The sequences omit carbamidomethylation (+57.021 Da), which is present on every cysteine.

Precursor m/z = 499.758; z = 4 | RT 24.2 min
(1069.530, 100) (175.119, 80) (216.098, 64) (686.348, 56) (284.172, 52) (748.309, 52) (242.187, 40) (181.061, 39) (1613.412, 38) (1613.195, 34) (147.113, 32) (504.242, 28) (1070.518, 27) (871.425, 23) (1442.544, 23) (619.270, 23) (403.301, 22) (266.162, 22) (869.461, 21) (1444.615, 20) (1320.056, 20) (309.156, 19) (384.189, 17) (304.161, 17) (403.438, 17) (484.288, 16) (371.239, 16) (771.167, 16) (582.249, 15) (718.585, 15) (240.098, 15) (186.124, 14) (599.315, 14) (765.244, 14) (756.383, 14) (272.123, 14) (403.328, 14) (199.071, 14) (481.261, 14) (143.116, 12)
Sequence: SQQADGVIKPTGQSDSIHK
Probability correct: 90%
Runners-up: none close
Modifications: none
Calculated mass: 1995.0021 Da
Matched intensity: 39%
Bonds covered: 8 of 18
From protein: Anion exchange protein (G4VMR3)
Position in protein: 496-514
Protein's organism: Schistosoma mansoni
Matched peaks: 147.113 (y1), 199.071 (b2-NH3), 216.098 (b2), 266.162 (y2-H2O), 272.123 (int DGV), 284.172 (y2), 384.189 (int PTGQ), 484.288 (y4), 599.315 (y5), 686.348 (y6), 871.425 (y8), 1069.530 (y10)

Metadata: Derived from Schistosoma mansoni. Sample conditions: material: esophageal fragment; time: adult, 45 days after mouse infection. The protease used was trypsin.